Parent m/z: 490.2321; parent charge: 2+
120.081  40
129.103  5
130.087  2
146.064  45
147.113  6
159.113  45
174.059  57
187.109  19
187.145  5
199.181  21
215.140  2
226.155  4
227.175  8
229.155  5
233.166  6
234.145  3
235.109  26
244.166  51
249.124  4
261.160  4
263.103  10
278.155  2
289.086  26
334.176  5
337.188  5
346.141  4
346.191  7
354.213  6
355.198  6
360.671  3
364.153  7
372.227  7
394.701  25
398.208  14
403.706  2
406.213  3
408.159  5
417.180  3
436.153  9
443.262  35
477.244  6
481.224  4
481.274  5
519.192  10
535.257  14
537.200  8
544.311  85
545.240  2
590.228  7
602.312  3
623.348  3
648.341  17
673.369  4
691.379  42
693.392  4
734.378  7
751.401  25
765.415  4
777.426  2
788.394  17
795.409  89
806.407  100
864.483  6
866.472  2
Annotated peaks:
147.113,y1 +K
244.166,y2 +P
372.227,y3 +Q
443.262,y4 +A
544.311,y5 +T
691.379,y6 +F
346.191,y6++
806.407,y7 +D
403.706,y7++
174.059,b1 +(ac)-M
289.086,b2 +D
436.153,b3 +F
537.200,b4 +T
129.103,y1-H2O
130.087,y1-NH3
226.155,y2-H2O
354.213,y3-H2O
355.198,y3-NH3
673.369,y6-H2O
337.188,y6-H2O++
788.394,y7-H2O
394.701,y7-H2O++
519.192,b4-H2O
590.228,b5-H2O
146.064,a1
408.159,a3
481.224,prec-H2O++
235.109,int DF-CO
249.124,int FT
263.103,int DF
346.141,int DFT-H2O
364.153,int DFT
120.081,imm(F)
Possible peptides:
* (ac)-MDFTAQPK, 0.99
Elemental formula: C43H66N10O14S | Theoretical neutral mass: 978.4481 Da | Precursor error: +1.6 ppm | Share of listed intensity explained: 67% | Protein's organism: Homo sapiens

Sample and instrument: The analysed material came from Homo sapiens. Protease: trypsin. Method used for fragmentation: HCD.